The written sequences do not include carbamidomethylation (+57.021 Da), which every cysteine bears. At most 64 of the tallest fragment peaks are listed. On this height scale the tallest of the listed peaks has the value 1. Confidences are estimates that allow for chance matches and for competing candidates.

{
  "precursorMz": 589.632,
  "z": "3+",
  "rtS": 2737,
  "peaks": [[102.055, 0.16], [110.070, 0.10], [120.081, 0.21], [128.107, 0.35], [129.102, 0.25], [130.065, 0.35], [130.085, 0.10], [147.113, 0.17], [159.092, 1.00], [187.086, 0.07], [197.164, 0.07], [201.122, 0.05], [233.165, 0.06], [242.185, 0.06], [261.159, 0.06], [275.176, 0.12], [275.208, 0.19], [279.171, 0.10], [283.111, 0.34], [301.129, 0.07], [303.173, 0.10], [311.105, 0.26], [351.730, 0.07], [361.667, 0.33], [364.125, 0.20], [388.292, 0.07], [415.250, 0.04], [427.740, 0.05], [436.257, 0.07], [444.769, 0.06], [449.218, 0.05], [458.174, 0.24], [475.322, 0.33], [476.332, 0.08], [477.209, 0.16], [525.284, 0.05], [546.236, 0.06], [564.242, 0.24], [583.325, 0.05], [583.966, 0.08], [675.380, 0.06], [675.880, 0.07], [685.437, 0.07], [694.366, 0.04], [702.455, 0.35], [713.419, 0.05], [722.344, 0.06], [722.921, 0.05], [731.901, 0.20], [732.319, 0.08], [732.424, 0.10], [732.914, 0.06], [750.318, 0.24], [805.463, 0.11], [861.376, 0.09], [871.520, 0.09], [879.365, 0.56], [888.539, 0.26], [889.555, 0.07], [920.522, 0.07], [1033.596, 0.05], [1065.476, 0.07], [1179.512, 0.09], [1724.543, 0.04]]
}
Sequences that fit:
1) (pyro)-QDHLSWEWNLSIKK (prob. 0.99)
Elemental formula: C82H119N21O23
Calculated monoisotopic mass: 1765.8788 Da
From protein: Rho GDP-dissociation inhibitor 2 (ARHGDIB, P52566)
Protein positions: 184-197
Organism: Homo sapiens
Precursor neutral mass: 1765.874 Da
Peak labels:
102.055  E immonium
110.070  H immonium
129.102  y1-H2O
130.085  y1-NH3
147.113  y1
159.092  W immonium
201.122  int LS
242.185  int IK
275.208  y2
301.129  int WN
351.730  y6^2
364.125  b3
388.292  y3
436.257  y7-NH3^2
444.769  y7^2
449.218  a4
475.322  y4
477.209  b4
546.236  b5-H2O
564.242  b5
702.455  y6
750.318  b6
879.365  b7
888.539  y7

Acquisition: Organism of origin: Homo sapiens. Proteins were digested with trypsin. Fragmentation by HCD.